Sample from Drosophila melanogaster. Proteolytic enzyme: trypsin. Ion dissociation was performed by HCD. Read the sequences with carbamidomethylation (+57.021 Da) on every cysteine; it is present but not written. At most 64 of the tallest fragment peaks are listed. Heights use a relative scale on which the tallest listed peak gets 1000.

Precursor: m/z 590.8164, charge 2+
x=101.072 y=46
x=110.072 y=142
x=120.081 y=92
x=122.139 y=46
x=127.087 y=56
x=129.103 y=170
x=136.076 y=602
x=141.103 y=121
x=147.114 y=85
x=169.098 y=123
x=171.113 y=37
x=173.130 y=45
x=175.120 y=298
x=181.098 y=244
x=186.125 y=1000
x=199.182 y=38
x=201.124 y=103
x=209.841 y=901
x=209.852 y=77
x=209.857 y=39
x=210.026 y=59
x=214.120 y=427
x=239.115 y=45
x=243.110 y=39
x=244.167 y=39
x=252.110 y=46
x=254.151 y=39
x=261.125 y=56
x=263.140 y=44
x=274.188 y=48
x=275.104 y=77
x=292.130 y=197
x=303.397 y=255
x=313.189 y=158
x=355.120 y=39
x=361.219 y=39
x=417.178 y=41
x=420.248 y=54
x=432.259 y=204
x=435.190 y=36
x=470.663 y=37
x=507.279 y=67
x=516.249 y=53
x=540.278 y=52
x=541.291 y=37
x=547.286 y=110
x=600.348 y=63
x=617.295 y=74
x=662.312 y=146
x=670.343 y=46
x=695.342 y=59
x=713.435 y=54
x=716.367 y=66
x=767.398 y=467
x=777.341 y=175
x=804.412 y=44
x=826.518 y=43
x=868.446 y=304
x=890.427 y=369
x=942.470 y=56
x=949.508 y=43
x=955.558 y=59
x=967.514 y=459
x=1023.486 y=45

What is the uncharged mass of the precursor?
1179.618 Da, the result of (m/z minus 1.00728) times 2.

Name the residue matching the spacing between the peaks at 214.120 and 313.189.
With a residue mass of 99.068, valine (V) matches the gap of 99.069.

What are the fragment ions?
y1 +K at 147.114, y4 +SVS at 420.248, y5 +S at 507.279, y6 +Y at 670.343, y7 +P at 767.398, y8 +T at 868.446, y9 +V at 967.514, b2 +NV at 214.120, b3 +V at 313.189, y1-18 at 129.103, y9-18 at 949.508, a2 at 186.125, int. VT-28 at 173.130, int. VT at 201.124, int. PY at 261.125, int. PYSS at 435.190, imm. Y at 136.076

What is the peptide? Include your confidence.
NVVTPYSSVSK - 0.99
Apparently also in the isolation window: YQLDDDASVR, 2+, precursor 591.28. Ions: y1 at 175.120, y2 at 274.188, b2 at 292.130, y3 at 361.219, y4 at 432.259, y5 at 547.286, y6 at 662.312, y7 at 777.341, y8 at 890.427